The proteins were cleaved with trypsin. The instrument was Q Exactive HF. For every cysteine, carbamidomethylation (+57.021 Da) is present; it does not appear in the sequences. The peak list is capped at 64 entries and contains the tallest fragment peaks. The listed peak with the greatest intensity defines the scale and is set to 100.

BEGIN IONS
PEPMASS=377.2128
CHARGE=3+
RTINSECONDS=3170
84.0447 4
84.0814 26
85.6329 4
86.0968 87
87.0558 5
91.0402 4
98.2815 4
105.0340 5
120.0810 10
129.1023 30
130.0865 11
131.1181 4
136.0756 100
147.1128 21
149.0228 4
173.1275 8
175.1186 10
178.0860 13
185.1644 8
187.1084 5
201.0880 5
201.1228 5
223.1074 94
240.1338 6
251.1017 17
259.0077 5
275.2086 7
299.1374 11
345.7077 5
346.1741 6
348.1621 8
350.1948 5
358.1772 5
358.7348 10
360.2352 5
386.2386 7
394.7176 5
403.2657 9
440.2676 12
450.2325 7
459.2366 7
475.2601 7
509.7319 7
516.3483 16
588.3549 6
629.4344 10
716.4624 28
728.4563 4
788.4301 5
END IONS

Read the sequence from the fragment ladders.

Charge 3+ and m/z 377.2128 put the neutral mass of the precursor at 1128.617 Da.

y ions read from the C-terminal end; the starting point is water plus a proton (19.018):
y1 147.1128: +128.0950 = K
y2 275.2086: +128.0958 = K
y3 403.2657: +128.0571 = Q
y4 516.3483: +113.0826 = L/I
y5 629.4344: +113.0861 = L/I
y6 716.4624: +87.0280 = S
Remainder from the last y ion to MH+: 413.16 = a gap that this step does not resolve

Putting the steps together: [gap 413.16]SLLQKK. This is not a full sequence. Mass does not tell L from I, so L stands for either.

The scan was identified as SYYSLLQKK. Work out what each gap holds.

The gap of 413.16 is SYY, calculated 413.159.
The whole peptide comes to 1128.618 Da, against 1128.617 measured.

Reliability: 99%
Identified fragments: y(1) (147.1128), y(2) (275.2086), y(3) (403.2657), y(4) (516.3483), y(5) (629.4344), y(6) (716.4624), y(6)^2 (358.7348), y(7)^2 (440.2676), b(2) (251.1017), y(1)-18 (129.1023), y(1)-17 (130.0865), y(3)-17 (386.2386), a(2) (223.1074), SL-28 internal (173.1275), SL internal (201.1228), immonium Q-17 (84.0447), immonium K-17 (84.0814), immonium L/I (86.0968), immonium Y (136.0756)